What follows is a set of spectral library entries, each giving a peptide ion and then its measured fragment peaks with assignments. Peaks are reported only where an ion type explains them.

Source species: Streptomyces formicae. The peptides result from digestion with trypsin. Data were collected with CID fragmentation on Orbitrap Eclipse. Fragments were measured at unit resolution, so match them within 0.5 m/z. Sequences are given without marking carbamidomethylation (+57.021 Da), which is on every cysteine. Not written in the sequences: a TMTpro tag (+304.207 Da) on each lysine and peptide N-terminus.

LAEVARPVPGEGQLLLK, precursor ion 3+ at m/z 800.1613
418.30 10 b1
451.34 18 y1
564.42 22 y2
618.42 10 b3
677.40 16 y3
712.43 21 b11^2
741.34 21 b12^2
861.50 17 b14^2
891.03 11 y14^2
918.02 24 b15^2
918.54 18 y5
974.56 19 b16^2
991.04 20 y16^2
1122.65 100 b8-H2O
1140.76 11 b8
1258.73 12 y9
Confidence: 99%

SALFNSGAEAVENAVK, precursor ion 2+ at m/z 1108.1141
451.32 100 y1
463.24 34 b2
550.44 44 y2
576.35 51 b3
723.46 51 b4
735.48 54 y4
837.46 42 b5
864.54 81 y5
865.52 44 y5 iso1
963.61 37 y6
964.61 39 b7-NH3
1034.64 64 y7
1052.52 45 b8
1053.58 34 b8 iso1
1164.65 39 b9-NH3
1181.56 56 b9
1252.60 51 b10
1291.64 30 y10
1351.70 47 b11
1492.76 33 y12
1764.89 32 b15
Confidence: 99%

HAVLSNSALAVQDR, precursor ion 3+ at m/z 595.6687
306.66 25 b3^2
363.20 31 b4^2
418.18 40 y3
463.77 21 b6^2
498.29 26 b7-H2O^2
507.23 41 b7^2
517.24 68 y4
543.29 79 b8^2
587.36 35 y11^2
588.25 100 y5
589.34 49 y5 iso1
612.40 25 b3
635.35 78 b10^2
684.84 40 b11^2
701.43 70 y6
772.49 33 y7
Confidence: 99%

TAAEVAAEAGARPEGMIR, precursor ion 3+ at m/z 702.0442
388.76 23 b5^2
476.26 59 y4
529.32 100 y10^2
548.41 26 b3
567.28 14 y17^3
649.47 14 a4
677.40 50 b4
714.34 26 y14^2
776.50 21 b5
815.43 37 b14^2
847.50 17 b6
849.91 26 y17^2
908.95 37 b16^2
918.52 13 b7
965.46 78 b17^2
969.47 29 y9-NH3
1047.56 38 b8
Confidence: 99%

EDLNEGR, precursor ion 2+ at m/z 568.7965
232.15 30 y2
434.24 9 b1
549.30 95 b2
559.80 38 parent-H2O^2
588.30 100 y5
703.40 11 y6
776.44 11 b4
905.46 71 b5
962.44 14 b6
Confidence: 99%